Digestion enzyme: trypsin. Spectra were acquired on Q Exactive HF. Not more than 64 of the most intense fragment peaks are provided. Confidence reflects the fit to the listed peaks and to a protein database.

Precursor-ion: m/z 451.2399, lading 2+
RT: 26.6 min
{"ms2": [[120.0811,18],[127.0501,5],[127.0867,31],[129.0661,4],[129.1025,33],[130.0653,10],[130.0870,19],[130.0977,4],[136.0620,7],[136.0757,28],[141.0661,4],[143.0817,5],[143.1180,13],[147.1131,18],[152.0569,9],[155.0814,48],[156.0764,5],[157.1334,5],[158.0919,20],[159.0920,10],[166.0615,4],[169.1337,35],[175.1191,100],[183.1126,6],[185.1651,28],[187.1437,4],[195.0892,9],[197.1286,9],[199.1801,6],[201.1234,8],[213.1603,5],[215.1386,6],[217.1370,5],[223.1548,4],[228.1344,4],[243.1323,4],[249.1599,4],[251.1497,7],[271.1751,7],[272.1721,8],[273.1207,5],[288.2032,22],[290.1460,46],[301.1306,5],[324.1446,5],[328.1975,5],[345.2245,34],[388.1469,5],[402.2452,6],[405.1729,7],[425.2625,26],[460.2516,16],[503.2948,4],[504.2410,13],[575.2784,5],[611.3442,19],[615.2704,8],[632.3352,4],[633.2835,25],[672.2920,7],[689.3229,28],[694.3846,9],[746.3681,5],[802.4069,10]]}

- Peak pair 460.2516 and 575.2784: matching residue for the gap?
  Observed 115.0268, residue mass 115.0269, matched to aspartate (D).

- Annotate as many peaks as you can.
    158.0919 y1-17
  175.1191 y1
  185.1651 a2
  213.1603 b2
  271.1751 y2-17
  288.2032 y2
  328.1975 y3-17
  345.2245 y3
  460.2516 y4
  575.2784 y5
  672.2920 y6-17
  689.3229 y6
  802.4069 y7

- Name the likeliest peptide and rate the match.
  1. VLNDDGLR - 0.99